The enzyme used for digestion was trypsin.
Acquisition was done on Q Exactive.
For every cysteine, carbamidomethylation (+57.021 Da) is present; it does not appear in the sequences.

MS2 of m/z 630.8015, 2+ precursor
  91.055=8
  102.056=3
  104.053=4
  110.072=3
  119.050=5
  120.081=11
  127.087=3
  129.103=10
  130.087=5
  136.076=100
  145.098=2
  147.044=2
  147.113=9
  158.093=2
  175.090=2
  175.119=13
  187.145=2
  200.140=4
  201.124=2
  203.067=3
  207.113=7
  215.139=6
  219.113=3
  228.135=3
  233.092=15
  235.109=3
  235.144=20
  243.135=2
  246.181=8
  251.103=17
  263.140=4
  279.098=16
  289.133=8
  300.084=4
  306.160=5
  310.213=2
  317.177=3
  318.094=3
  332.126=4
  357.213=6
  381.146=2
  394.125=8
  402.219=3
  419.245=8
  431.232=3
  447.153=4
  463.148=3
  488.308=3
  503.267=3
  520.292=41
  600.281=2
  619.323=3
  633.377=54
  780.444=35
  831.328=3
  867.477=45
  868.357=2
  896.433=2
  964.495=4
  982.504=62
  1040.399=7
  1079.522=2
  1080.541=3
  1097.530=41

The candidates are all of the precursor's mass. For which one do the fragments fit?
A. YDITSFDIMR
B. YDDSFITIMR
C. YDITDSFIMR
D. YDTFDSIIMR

The answer is B.

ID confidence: confident
Ions assigned: 136.08 -> Imm-Y, 982.50 -> y8, 633.38 -> y5, 867.48 -> y7, 1097.53 -> y9, 520.29 -> y4, 780.44 -> y6, 251.10 -> a2, 279.10 -> b2, 175.12 -> y1, 120.08 -> Imm-F, 419.25 -> y3, 289.13 -> y2-NH3, 394.13 -> b3, 207.11 -> internal SF-CO, 215.14 -> internal IT, 306.16 -> y2, 964.50 -> y8-H2O, 104.05 -> Imm-M, 300.08 -> internal DDS-H2O, 463.15 -> b4-H2O, 203.07 -> internal DS, 503.27 -> y4-NH3, 235.11 -> internal SF, 402.22 -> y3-NH3, 318.09 -> internal DDS, 187.15 -> internal IT-CO, 158.09 -> y1-NH3, 1079.52 -> y9-H2O